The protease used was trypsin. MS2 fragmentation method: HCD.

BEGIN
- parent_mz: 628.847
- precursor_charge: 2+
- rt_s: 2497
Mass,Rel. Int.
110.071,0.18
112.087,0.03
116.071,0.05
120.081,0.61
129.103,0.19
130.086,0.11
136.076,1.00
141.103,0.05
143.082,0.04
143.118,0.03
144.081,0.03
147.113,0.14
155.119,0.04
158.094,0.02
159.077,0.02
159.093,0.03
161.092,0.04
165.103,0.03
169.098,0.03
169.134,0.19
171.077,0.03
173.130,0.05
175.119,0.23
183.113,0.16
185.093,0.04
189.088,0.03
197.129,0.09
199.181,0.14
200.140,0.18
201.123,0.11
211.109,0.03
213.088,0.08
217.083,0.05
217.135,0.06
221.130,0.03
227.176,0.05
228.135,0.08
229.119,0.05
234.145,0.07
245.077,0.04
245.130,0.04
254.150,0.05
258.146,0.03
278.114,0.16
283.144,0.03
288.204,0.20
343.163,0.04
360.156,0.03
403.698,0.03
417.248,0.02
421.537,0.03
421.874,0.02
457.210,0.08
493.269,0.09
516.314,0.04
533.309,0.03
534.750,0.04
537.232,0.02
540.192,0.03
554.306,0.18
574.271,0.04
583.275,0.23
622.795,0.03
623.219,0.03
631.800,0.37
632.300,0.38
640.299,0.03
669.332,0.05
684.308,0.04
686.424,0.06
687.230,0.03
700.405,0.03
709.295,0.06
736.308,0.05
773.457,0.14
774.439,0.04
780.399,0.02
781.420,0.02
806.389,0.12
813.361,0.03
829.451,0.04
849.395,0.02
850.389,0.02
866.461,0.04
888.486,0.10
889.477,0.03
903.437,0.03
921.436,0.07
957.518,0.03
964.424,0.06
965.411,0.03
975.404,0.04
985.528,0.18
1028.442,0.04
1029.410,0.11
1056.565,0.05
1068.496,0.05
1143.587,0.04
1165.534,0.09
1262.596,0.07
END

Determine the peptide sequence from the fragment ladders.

A precursor at m/z 628.847 with charge 2+ means a neutral mass of 1255.679 Da.

From a start of water plus a proton (19.018), the y ions read from the C-terminal end:
y1 175.119: +156.101 = R
y2 288.204: +113.085 = L/I
y3 417.248: +129.044 = E
y4 516.314: +99.066 = V
y6 686.424: +170.110 = a gap that fits A + V, or G + L/I (order open)
y7 773.457: +87.033 = S
y8 888.486: +115.029 = D
y9 985.528: +97.042 = P
y10 1056.565: +71.037 = A
y11 1143.587: +87.022 = S
From the last y ion up to MH+: 113.10 = L/I

Partial sequence: LSAPDS[170.110 Da]VELR. Any L could be I.

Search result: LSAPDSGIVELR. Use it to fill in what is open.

170.110 Da is GI, whose residues add up to 170.106.
Calculated mass 1255.677 Da; observed 1255.679 Da.

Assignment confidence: 99%
Assignments:
112.087,Imm-R-NH3
158.094,y1-NH3
173.130,a2
175.119,y1
183.113,b2-H2O
201.123,b2
254.150,b3-H2O
288.204,y2
417.248,y3
493.269,y9^2
516.314,y4
686.424,y6
773.457,y7
888.486,y8
985.528,y9
1056.565,y10
1143.587,y11